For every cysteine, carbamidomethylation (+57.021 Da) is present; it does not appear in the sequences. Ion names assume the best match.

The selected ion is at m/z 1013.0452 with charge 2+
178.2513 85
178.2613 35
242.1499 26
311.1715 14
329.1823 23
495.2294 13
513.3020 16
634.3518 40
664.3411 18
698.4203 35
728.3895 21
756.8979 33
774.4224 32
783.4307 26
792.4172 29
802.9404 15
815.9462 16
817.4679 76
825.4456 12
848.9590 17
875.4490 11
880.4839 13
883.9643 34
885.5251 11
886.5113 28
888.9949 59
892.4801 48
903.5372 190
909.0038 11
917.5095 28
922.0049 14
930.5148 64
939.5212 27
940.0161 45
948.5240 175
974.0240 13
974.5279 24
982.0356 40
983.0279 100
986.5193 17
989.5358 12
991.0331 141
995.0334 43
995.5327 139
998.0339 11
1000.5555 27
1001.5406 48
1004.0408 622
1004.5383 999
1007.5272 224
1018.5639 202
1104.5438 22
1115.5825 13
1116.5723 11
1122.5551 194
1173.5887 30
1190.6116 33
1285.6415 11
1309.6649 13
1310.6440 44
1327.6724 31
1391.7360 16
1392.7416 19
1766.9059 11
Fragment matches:
y5: 634.3518
y7 +LR: 903.5372
y8 +D: 1018.5639
y10 +GD: 1190.6116
y11 +H: 1327.6724
y11^2+: 664.3411
y12^2+ +K: 728.3895
y13^2+ +G: 756.8979
y14^2+ +A: 792.4172
y15^2+ +L: 848.9590
y16^2+ +S: 892.4801
b2 +LQ: 242.1499
b3 +S: 329.1823
b5 +LA: 513.3020
b7 +GK: 698.4203
b10 +HGD: 1007.5272
b11 +D: 1122.5551
b13 +LR: 1391.7360
b14^2+ +R: 774.4224
b16^2+ +TK: 888.9949
b17^2+ +T: 939.5212
y7-H2O: 885.5251
y7-NH3: 886.5113
y8-H2O: 1000.5555
y8-NH3: 1001.5406
y9-H2O: 1115.5825
y9-NH3: 1116.5723
y10-NH3: 1173.5887
y11-H2O: 1309.6649
y11-NH3: 1310.6440
y16-NH3: 1766.9059
y16-NH3^2+: 883.9643
b3-H2O: 311.1715
b8-H2O: 817.4679
b11-H2O: 1104.5438
b15-H2O^2+: 815.9462
b16-NH3^2+: 880.4839
b17-H2O^2+: 930.5148
precursor-H2O^2+: 1004.0408
precursor-NH3^2+: 1004.5383
b17^2+ 13C: 940.0161
b13 13C: 1392.7416
Likeliest peptide: LQSLAGKHGDDLRRTKTE
Assignment confidence: 99%
Molecular formula: C84H145N29O29
Calculated mass: 2024.0763 Da
Precursor error: -0.2 ppm
Explained intensity: 78%
Bonds covered: 13 of 17
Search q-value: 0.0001
From protein: Keratin, type II cytoskeletal 8 (KRT8, P05787)

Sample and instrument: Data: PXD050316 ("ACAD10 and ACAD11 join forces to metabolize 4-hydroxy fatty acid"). The material is from Homo sapiens. The sample: material: cell lysate affinity pull-down; extract: anti-HA pull-down. Digested with Glu-C. The spectra come from Orbitrap Fusion Lumos, and fragmentation was by HCD.